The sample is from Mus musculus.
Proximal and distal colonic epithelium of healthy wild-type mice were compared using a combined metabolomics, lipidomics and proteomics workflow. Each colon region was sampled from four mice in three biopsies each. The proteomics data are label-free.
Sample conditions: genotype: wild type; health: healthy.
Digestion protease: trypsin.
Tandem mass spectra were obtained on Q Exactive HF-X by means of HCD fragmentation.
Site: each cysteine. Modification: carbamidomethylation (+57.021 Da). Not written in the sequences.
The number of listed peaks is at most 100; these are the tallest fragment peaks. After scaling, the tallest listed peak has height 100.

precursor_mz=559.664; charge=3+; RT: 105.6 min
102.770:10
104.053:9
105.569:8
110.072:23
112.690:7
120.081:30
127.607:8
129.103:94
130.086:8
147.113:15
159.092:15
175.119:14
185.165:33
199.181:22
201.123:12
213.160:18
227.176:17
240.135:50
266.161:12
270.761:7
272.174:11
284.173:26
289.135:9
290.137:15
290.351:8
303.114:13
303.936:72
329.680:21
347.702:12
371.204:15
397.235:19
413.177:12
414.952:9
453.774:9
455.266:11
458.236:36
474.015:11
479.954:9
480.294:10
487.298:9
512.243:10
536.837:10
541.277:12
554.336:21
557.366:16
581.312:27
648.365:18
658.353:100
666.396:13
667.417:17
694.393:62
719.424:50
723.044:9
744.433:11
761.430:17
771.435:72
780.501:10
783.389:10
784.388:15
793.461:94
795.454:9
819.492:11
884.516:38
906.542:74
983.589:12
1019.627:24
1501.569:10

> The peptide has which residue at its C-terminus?
K = lysine.

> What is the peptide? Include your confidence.
(-17.03)-QKPPFLVLLVTSSHK
Confidence in the match: secure

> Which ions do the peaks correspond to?
110.072 (immonium H); 120.081 (immonium F); 129.103 (y1-H2O+); 130.086 (y1-NH3+); 147.113 (y1+); 185.165 (internal LV-CO); 199.181 (internal LL-CO); 201.123 (internal VT); 213.160 (internal LV); 227.176 (internal LL); 240.135 (b2+); 266.161 (y2-H2O+); 284.173 (y2+); 329.680 (y6++); 347.702 (b6++); 371.204 (y3+); 397.235 (b7++); 413.177 (internal TSSH); 453.774 (b8++); 455.266 (internal PPFL); 458.236 (y4+); 479.954 (y13+++); 541.277 (y5-H2O+); 554.336 (internal PPFLV); 581.312 (b5+); 658.353 (y6+); 666.396 (a6+); 667.417 (internal PPFLVL); 694.393 (b6+); 719.424 (y13++); 771.435 (y7+); 793.461 (b7+); 884.516 (y8+); 906.542 (b8+); 983.589 (y9+); 1019.627 (b9+)